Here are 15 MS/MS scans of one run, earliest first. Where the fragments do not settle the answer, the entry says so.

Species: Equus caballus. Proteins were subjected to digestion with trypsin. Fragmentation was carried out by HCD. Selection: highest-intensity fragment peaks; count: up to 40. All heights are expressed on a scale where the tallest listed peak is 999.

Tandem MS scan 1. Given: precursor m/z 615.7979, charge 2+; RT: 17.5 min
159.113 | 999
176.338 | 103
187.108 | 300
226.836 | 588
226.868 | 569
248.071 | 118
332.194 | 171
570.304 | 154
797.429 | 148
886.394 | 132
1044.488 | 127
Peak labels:
  159.113 a2
  187.108 b2
  248.071 int SC(+57.02)
  332.194 y3
  570.304 y5
  797.429 y7
  1044.488 y9
Possible peptides:
  SVSC(+57.02)QVTHQGK | 0.90
Explained intensity: 59%
Bonds covered: 4 of 10
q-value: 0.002
Specificity: one end was not made by the enzyme

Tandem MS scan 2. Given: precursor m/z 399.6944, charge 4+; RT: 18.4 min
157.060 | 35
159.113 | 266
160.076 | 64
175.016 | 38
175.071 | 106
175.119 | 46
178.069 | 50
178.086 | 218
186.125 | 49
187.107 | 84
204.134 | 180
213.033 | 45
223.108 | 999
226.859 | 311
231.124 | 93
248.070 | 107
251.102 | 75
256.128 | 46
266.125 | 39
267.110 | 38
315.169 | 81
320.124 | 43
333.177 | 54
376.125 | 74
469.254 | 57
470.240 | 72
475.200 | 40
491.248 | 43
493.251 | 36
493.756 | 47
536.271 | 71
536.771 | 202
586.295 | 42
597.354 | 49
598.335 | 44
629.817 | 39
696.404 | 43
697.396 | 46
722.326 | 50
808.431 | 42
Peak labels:
  157.060 int SS-H2O
  175.071 int SS
  186.125 y2-H2O
  187.107 y2-NH3
  204.134 y2
  223.108 a2
  248.070 int SC(+57.02)
  251.102 b2
  267.110 int HQ(+0.98)
  315.169 y3-H2O
  320.124 b3-H2O
  333.177 y3
  470.240 y4
  475.200 int VSC(+57.02)Q
  493.251 y8++
  536.771 y9++
  586.295 y10++
  598.335 y5
  629.817 y11++
  697.396 y6
  808.431 y7-NH3
Possible peptides:
  SYSSVSC(+57.02)QVKHQ(+0.98)GK | 0.98
Explained intensity: 59%
Bonds covered: 10 of 13
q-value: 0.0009

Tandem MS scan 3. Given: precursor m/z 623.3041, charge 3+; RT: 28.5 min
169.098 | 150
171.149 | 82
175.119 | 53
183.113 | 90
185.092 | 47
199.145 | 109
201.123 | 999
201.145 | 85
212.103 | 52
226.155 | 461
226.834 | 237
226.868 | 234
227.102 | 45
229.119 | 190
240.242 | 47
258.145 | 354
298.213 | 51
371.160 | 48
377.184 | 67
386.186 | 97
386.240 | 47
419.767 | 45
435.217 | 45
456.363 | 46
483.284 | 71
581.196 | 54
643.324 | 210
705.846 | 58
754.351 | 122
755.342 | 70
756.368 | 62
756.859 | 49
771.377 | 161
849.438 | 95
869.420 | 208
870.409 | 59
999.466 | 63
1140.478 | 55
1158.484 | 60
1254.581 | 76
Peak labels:
  169.098 int PA
  201.123 a2
  226.155 int PK
  227.102 int PE
  229.119 b2
  258.145 y3
  386.186 int C(+57.02)PK
  386.240 y4
  435.217 y8++
  643.324 y6
  705.846 y13++
  754.351 y7-H2O
  755.342 y7-NH3
  756.368 y14++
  869.420 y8
Possible peptides:
  DLQTAQRADPEC(+57.02)PKPAA | 0.99
Explained intensity: 61%
Bonds covered: 7 of 16
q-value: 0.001
Species: Equus caballus
Specificity: one end was not made by the enzyme

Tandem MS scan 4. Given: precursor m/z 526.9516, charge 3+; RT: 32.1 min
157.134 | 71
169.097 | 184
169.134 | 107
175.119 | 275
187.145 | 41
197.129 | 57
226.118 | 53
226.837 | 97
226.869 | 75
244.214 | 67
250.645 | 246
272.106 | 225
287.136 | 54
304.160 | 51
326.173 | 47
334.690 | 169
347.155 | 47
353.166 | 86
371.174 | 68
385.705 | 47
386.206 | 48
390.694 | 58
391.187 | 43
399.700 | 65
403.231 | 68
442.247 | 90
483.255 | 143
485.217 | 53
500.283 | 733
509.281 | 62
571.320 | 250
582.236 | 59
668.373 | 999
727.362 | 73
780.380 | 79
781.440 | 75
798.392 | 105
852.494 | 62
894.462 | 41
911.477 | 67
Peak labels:
  169.097 int PA
  169.134 int PV-CO
  175.119 y1
  197.129 int PV
  250.645 y4++
  272.106 b2
  287.136 y2-NH3
  304.160 y2
  326.173 y6-NH3++
  334.690 y6++
  353.166 b3-H2O
  371.174 b3
  386.206 y3-NH3
  390.694 b7-H2O++
  391.187 b7-NH3++
  399.700 b7++
  403.231 y3
  483.255 y4-NH3
  485.217 b4
  500.283 y4
  571.320 y5
  582.236 b5-NH3
  668.373 y6
  727.362 b6
  780.380 b7-H2O
  798.392 b7
  852.494 y8
  911.477 b8
Possible peptides:
  C(+39.99)KVNNKALPAPVER | 0.75

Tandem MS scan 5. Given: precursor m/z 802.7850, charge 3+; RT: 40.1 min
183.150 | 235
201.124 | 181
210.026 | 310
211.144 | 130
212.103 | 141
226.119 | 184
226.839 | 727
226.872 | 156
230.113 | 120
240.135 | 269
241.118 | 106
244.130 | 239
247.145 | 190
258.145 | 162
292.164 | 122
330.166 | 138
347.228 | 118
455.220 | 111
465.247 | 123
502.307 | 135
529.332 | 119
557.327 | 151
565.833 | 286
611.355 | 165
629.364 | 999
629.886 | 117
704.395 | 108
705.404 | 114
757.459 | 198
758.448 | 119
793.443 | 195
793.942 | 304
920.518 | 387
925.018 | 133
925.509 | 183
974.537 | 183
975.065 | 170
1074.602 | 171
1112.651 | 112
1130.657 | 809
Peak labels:
  183.150 int PI-CO
  201.124 int SL
  211.144 int PI
  212.103 int QT-H2O
  230.113 int QT
  240.135 b2-H2O
  241.118 b2-NH3
  244.130 int DK
  247.145 int VF
  258.145 b2
  292.164 int YK
  330.166 int ESL
  347.228 y3
  529.332 a5
  557.327 b5
  565.833 y10++
  611.355 y6-H2O
  629.364 y6
  629.886 y11++
  704.395 b6
  705.404 b6 isotope
  757.459 y7
  793.443 y14-NH3++
  793.942 y14-NH3++ isotope
  920.518 y8
  925.018 y16++
  974.537 y17++
  1074.602 y19++
  1112.651 y10-H2O
  1130.657 y10
Possible peptides:
  KESLVFVQTDKPIYKPGQTVK picked at isotope +1 | 0.99
Explained intensity: 75%
Bonds covered: 10 of 20
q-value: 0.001
Species: Equus caballus

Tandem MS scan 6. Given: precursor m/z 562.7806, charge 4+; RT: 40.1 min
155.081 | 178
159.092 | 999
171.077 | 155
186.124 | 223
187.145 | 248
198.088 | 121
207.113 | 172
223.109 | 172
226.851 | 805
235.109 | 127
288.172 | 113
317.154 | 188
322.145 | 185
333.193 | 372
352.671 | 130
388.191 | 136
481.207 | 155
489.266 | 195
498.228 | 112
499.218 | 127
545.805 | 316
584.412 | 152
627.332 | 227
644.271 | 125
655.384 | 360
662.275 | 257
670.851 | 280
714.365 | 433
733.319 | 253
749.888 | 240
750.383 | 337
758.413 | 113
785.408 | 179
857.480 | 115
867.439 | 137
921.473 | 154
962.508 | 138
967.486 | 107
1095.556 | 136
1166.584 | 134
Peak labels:
  159.092 imm W
  186.124 int GK
  198.088 b2-H2O
  207.113 int YA-CO
  235.109 int YA
  333.193 y2
  489.266 y8++
  498.228 b10++
  499.218 b5-NH3
  545.805 y9++
  627.332 y10++
  662.275 b6-NH3
  670.851 y11++
  714.365 y12++
  733.319 b7-NH3
  749.888 y13++
  750.383 y13++ isotope
  785.408 y14++
Possible peptides:
  QSN(+0.98)GKYAASSYLTRTSAQWK | 0.90
Explained intensity: 55%
Bonds covered: 8 of 19

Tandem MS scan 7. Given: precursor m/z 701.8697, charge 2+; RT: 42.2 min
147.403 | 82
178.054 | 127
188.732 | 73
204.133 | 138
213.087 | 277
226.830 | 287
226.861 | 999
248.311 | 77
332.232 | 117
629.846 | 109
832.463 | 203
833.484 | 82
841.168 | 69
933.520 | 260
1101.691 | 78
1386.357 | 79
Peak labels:
  204.133 y2
  332.232 y3
  629.846 y11++
  832.463 y7
  933.520 y8
Possible peptides:
  SGPDLTWNSLKGK | 0.90
Explained intensity: 27%
Bonds covered: 5 of 12
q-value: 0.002
Species: Equus caballus
Specificity: one end was not made by the enzyme

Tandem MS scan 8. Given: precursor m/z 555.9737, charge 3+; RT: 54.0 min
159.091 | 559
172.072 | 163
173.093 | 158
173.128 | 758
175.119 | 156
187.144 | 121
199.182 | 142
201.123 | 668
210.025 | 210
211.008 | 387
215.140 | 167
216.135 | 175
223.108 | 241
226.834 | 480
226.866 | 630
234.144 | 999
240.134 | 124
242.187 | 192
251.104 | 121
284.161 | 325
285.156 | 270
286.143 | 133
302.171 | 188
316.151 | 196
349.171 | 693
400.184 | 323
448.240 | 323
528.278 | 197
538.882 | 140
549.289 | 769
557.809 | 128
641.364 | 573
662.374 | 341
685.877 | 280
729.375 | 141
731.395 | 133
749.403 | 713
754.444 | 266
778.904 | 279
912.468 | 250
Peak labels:
  172.072 int NG
  173.128 int SL-CO
  187.144 int LT-CO
  201.123 int SL
  215.140 int LT
  216.135 y2-H2O
  223.108 int YS-CO
  234.144 y2
  242.187 b2
  251.104 int YS
  284.161 int SLT-H2O
  285.156 int NGI
  302.171 int SLT
  316.151 int TVD
  349.171 y3
  400.184 int NGID
  448.240 y4
  549.289 y5
  641.364 b6
  662.374 y6
  731.395 y7-H2O
  749.403 y7
  754.444 b7
  912.468 y8
Possible peptides:
  LKNGIDIYSLTVDSK | 0.99
Explained intensity: 68%
Bonds covered: 9 of 14
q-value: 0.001
Species: Equus caballus
Specificity: one end was not made by the enzyme

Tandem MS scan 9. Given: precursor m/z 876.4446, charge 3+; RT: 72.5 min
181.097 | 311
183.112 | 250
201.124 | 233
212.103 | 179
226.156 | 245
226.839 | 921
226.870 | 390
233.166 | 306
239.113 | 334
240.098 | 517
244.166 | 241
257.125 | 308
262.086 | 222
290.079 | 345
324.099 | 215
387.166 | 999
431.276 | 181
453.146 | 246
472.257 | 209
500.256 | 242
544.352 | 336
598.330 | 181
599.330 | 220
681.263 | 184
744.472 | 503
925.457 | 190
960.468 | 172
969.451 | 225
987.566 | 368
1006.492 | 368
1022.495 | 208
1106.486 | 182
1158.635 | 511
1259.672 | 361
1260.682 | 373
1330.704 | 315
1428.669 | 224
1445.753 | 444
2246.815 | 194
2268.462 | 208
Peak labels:
  183.112 int TV-H2O
  201.124 int TV
  239.113 b2-H2O
  240.098 b2-NH3
  257.125 b2
  262.086 int C(+57.02)E-CO
  290.079 int C(+57.02)E
  324.099 int YC(+57.02)
  387.166 b3-NH3
  431.276 y3
  453.146 int YC(+57.02)E
  500.256 b4-NH3
  544.352 y4
  598.330 b5-H2O
  599.330 b5-NH3
  744.472 y6
  987.566 y8
  1158.635 y10
  1259.672 y11
  1260.682 y11 isotope
  1330.704 y12
  1445.753 y13
Possible peptides:
  QQFLVYC(+57.02)EIDATGNGWTVLQKR picked at isotope +1 | 0.90
Explained intensity: 61%
Bonds covered: 9 of 21
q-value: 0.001
Species: Equus caballus

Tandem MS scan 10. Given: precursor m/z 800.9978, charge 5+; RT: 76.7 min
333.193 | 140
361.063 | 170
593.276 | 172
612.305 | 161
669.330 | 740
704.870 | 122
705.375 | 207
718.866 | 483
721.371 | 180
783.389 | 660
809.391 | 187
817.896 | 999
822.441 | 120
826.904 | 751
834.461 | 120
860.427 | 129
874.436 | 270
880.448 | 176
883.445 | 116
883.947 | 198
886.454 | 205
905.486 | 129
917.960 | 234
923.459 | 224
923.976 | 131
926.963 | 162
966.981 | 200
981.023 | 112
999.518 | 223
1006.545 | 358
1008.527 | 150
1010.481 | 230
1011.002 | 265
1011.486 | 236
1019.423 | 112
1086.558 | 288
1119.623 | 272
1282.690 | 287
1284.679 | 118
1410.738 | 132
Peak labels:
  333.193 y2
  593.276 y4
  612.305 b11++
  669.330 b12++
  718.866 b13++
  721.371 y5
  783.389 b14++
  817.896 b15-H2O++
  826.904 b15++
  834.461 y6
  874.436 b16-H2O++
  883.445 b16++
  883.947 b16++ isotope
  905.486 y7
  917.960 b17-H2O++
  923.459 y15++
  926.963 b17++
  966.981 y16++
  999.518 b9
  1006.545 y8
  1010.481 y17++
  1086.558 b10
  1119.623 y9
  1282.690 y10
  1410.738 y11
Possible peptides:
  SVRNSVNELSHNVESISQSSSSNFQYITALKEMWK picked at isotope +1 | 0.98
Explained intensity: 76%
Bonds covered: 21 of 34
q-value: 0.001
Species: Equus caballus

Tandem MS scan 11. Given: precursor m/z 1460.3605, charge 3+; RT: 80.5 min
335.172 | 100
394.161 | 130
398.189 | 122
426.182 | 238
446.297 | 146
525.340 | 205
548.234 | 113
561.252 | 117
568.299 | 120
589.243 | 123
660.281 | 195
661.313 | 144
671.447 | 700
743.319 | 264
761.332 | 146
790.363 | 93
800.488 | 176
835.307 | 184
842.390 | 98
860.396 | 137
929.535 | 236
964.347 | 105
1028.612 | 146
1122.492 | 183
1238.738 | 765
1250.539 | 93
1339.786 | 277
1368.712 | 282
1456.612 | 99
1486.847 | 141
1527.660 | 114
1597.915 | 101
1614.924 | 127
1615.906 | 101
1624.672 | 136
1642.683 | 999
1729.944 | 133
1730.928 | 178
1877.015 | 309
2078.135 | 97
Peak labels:
  394.161 b3
  426.182 int PPAC(+57.02)
  446.297 y4
  525.340 int PKSLV
  548.234 b5-H2O
  568.299 int PLVEE
  589.243 int PPAC(+57.02)Y
  660.281 int PPAC(+57.02)YA
  661.313 b6-H2O
  671.447 y6
  790.363 b7-H2O
  800.488 y7
  929.535 y8
  1028.612 y9
  1238.738 y11
  1339.786 y12
  1368.712 y24++
  1456.612 b12
  1486.847 y13
  1527.660 b13
  1597.915 y14-NH3
  1614.924 y14
  1624.672 b14-H2O
  1642.683 b14
  1729.944 y15
  1877.015 y16
Possible peptides:
  TYEATLEKC(+57.02)C(+57.02)AEADPPAC(+57.02)YATVFDQFTPLVEEPKSLVK picked at isotope +1 | 0.90
Explained intensity: 76%
Bonds covered: 15 of 37
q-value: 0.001
Species: Equus caballus

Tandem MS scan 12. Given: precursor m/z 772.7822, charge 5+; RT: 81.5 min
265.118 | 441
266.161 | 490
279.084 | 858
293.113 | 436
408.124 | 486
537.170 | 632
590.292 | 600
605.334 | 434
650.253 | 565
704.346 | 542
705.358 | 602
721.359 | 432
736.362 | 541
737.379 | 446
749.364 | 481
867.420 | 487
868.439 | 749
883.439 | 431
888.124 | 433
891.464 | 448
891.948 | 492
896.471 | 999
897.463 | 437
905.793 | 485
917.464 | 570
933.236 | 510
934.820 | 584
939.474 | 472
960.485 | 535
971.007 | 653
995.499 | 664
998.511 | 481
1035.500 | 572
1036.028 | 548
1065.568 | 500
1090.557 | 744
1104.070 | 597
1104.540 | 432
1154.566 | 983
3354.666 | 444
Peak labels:
  279.084 b2
  408.124 b3
  537.170 b4
  590.292 y5
  650.253 b5
  868.439 y14-H2O++
  960.485 b24+++
  1104.540 y18++
Possible peptides:
  M(+15.99)MEEIVKYEALVVTHESTIRFLQDIYN(+0.98)SNNQK | 0.25
  M(+15.99)MEEIVKYEALVVTHESTIRFLQ(+0.98)DIYNSNNQK | 0.25
  M(+15.99)MEEIVKYEALVVTHESTIRFLQDIYNSNNQK picked at isotope +1 | 0.15
  MM(+15.99)EEIVKYEALVVTHESTIRFLQ(+0.98)DIYNSNNQK | 0.05

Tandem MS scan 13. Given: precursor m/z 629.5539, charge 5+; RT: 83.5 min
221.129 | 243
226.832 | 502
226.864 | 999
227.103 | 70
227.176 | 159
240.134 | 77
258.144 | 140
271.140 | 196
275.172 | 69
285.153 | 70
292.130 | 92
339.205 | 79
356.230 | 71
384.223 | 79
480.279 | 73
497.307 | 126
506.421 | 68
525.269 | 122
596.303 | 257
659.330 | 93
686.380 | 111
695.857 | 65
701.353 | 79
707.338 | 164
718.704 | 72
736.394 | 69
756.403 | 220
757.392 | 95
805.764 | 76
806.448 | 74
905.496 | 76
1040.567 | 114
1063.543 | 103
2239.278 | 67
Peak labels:
  227.176 b2
  258.144 y2-NH3
  271.140 int GNV
  275.172 y2
  384.223 int LGNV
  480.279 b5-NH3
  497.307 b5
  525.269 y4
  596.303 y5
  707.338 y6-NH3
  1063.543 y9
Possible peptides:
  LLGNVLVVVLARHFGKDFTPELQASYQK picked at isotope +1 | 0.60

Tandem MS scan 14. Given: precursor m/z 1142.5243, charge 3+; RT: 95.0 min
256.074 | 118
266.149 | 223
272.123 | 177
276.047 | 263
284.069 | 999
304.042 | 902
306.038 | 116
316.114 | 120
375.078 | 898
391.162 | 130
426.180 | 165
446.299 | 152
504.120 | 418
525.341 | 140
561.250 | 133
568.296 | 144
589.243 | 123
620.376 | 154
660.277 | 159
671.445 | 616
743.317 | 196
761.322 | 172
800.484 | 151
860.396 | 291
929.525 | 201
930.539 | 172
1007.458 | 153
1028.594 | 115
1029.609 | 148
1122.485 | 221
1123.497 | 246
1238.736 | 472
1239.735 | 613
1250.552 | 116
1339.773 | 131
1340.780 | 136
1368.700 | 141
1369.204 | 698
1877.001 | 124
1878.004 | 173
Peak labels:
  266.149 int PPA
  272.123 int AEA
  276.047 a2
  304.042 b2
  316.114 int EAD
  375.078 b3
  391.162 int FDQ
  426.180 int PPAC(+57.02)
  446.299 y4
  504.120 b4
  525.341 int PKSLV
  568.296 int PLVEE
  589.243 int PPAC(+57.02)Y
  660.277 int PPAC(+57.02)YA
  671.445 y6
  800.484 y7
  929.525 y8
  1028.594 y9
  1238.736 y11
  1239.735 y11 isotope
  1339.773 y12
  1340.780 y12 isotope
  1368.700 y24++
  1877.001 y16
  1878.004 y16 isotope
Possible peptides:
  C(+39.99)C(+57.02)AEADPPAC(+57.02)YATVFDQFTPLVEEPKSLVK | 0.40

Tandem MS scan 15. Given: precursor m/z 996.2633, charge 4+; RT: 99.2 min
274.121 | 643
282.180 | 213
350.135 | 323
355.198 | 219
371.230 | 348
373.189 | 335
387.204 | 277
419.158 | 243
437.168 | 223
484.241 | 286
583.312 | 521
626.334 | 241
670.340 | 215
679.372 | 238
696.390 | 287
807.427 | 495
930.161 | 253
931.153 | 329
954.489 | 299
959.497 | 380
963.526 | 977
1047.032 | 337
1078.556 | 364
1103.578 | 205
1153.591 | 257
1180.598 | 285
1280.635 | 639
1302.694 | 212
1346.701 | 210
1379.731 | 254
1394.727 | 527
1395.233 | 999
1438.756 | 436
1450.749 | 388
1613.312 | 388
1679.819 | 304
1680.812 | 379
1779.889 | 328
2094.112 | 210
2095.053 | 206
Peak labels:
  274.121 int C(+57.02)L
  350.135 int SDF
  355.198 int PSGL
  371.230 b4
  373.189 int VC(+57.02)L
  387.204 int C(+57.02)LI
  437.168 int SDFS
  484.241 int PSGLE
  583.312 int PSGLEV
  626.334 b6-H2O
  679.372 y6
  807.427 y7
  930.161 y26+++
  959.497 b9
  963.526 y9
  1047.032 y19++
  1078.556 y10
  1103.578 y20++
  1280.635 y12
  1302.694 y24++
  1379.731 y13
  1394.727 y26++
  1395.233 y26++ isotope
  1450.749 y14
  1679.819 y16
  1680.812 y16 isotope
Possible peptides:
  ATVVC(+57.02)LISDFSPSGLEVIWKVNDAVTTDGVQTTRSSK picked at isotope +1 | 0.85
Explained intensity: 73%
Bonds covered: 14 of 36
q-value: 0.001